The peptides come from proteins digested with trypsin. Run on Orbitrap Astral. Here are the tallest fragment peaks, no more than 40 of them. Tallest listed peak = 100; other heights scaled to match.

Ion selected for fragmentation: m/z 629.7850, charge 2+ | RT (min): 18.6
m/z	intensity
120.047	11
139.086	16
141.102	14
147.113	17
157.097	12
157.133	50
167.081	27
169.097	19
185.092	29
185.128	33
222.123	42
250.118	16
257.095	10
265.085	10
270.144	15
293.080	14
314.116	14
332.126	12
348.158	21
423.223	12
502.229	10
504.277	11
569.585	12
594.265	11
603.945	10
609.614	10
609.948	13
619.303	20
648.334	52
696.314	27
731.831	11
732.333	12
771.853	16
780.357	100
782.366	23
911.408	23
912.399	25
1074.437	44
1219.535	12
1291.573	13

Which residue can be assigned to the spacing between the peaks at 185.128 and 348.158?
That is a gap of 163.030, so it matches methionine (M) with dioxidation (residue mass 163.030).

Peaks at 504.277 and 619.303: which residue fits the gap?
Gap 115.026: aspartate (D), residue mass 115.027.

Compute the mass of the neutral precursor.
1257.555 Da, obtained as 2 × (m/z − 1.00728).

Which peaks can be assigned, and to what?
157.133 -> a(2), 185.128 -> b(2), 348.158 -> b(3), 504.277 -> y(4), 594.265 -> y(9)²⁺, 619.303 -> y(5), 782.366 -> y(6), 911.408 -> y(7), 1074.437 -> y(8)

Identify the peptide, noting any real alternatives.
ALM[Dioxidation]EYDESLR
Confidence in the match: very likely
Runners-up: none found